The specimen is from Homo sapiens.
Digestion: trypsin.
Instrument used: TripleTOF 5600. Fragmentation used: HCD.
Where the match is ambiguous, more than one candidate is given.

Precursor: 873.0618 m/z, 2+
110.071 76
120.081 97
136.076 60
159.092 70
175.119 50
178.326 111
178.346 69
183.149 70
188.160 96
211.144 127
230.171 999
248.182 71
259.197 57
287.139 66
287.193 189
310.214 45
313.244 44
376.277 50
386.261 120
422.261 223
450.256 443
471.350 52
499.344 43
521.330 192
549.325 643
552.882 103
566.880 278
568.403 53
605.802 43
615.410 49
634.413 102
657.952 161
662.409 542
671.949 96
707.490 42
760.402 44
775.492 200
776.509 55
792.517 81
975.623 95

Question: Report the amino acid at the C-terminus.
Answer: Valine, symbol V.

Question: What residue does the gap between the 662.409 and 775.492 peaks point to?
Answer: Peak-to-peak difference 113.083; matches leucine or isoleucine (L/I), residue mass 113.084.

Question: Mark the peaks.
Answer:
230.171: tag ion
549.325: b3
662.409: b4
450.256: b2
566.880: b6^2+
422.261: a2
775.492: b5
521.330: a3
287.193: b1
211.144: int PL
634.413: a4
671.949: b8^2+
183.149: int PL-28
159.092: immonium W
136.076: immonium Y
259.197: a1
568.403: int IK[TMT6plex]P
471.350: int IK[TMT6plex]
615.410: b7^2+
310.214: int PLV

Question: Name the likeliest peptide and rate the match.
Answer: {"[TMT6plex]-GYVIIK[TMT6plex]PLVWV": "99%"}

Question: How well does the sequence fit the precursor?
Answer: Theoretical m/z = 873.0601, thus error = +1.9 ppm.

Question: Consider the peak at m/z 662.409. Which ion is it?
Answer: The peak at m/z 662.409 is the ion b4, which here means the first 4 residues (GYVI), charge 1+.